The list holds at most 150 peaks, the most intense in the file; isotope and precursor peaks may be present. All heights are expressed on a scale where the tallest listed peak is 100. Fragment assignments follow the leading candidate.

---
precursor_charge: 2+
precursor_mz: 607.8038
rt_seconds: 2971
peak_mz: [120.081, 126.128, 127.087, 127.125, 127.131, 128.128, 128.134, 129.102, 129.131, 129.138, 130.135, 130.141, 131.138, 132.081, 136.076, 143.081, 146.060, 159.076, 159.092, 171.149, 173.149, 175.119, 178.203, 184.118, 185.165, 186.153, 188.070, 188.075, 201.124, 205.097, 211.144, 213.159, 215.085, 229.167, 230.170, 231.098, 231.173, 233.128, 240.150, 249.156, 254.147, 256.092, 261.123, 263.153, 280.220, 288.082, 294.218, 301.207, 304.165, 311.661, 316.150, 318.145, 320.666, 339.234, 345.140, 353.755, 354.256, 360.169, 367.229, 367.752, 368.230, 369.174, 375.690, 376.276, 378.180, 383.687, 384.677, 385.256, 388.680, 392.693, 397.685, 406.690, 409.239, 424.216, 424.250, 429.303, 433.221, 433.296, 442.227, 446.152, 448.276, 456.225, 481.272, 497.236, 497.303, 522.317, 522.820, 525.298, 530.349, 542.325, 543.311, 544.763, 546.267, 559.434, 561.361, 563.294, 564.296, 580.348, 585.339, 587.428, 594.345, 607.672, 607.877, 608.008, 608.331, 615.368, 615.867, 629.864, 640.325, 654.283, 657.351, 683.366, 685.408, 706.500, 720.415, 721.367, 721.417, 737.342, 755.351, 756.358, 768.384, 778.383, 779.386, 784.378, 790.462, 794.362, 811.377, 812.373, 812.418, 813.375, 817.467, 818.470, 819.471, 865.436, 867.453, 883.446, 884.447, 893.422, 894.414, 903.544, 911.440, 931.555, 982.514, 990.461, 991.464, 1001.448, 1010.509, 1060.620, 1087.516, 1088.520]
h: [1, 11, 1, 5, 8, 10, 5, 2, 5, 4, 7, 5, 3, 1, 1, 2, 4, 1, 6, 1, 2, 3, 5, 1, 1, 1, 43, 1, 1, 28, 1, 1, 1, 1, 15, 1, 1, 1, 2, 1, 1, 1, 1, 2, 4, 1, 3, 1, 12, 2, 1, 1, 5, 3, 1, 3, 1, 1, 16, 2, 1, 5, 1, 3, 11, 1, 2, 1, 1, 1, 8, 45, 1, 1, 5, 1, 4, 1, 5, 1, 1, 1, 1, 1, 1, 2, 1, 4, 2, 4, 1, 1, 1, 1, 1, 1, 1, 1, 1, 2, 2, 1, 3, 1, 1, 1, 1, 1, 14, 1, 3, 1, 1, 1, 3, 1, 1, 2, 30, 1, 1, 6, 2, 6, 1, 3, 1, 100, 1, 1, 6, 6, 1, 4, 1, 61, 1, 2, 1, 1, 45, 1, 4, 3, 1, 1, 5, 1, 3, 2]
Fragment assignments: 205.097: y1+, 304.165: y2+, 367.229: b1+, 424.250: b2+, 525.298: b3+, 640.325: b4+, 320.666: b4++, 755.351: b5+, 378.180: b5++, 812.373: b6+, 406.690: b6++, 911.440: b7+, 456.225: b7++, 1010.509: b8+, 311.661: b4-H2O++, 737.342: b5-H2O+, 369.174: b5-H2O++, 794.362: b6-H2O+, 397.685: b6-H2O++, 339.234: a1+, 497.303: a3+, 784.378: a6+, 883.446: a7+, 982.514: a8+, 159.076: internal GT, 288.082: internal DDG, 159.092: imm(W), 230.170: cleaved tag, 126.128: tag reporter, 127.125: tag reporter, 127.131: tag reporter, 128.128: tag reporter, 128.134: tag reporter, 129.131: tag reporter, 129.138: tag reporter, 130.135: tag reporter, 130.141: tag reporter, 131.138: tag reporter, 231.173: cleaved tag 13C, 368.230: b1+ 13C, 756.358: b5+ 13C, 813.375: b6+ 13C, 884.447: a7+ 13C
Possible peptides:
#1 [+229.1629]-HGTDDGVVW, 0.99
Theoretical neutral mass: 1213.5930 Da; Precursor mass error: +0.0 ppm; Matched intensity: 71%; Bonds covered: 8 of 8; Protein: Fibrinogen beta chain (Fgb, Q8K0E8); Protein positions: 449-457; Species: Mus musculus; Measured neutral mass: 1213.593 Da; Specificity: one end was not made by the enzyme; Stretches of unproven order: none

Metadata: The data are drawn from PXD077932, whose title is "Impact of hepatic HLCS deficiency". Origin (species): Mus musculus. Digestion of the proteins employed trypsin. Instrument and fragmentation method: Orbitrap Fusion Lumos, HCD.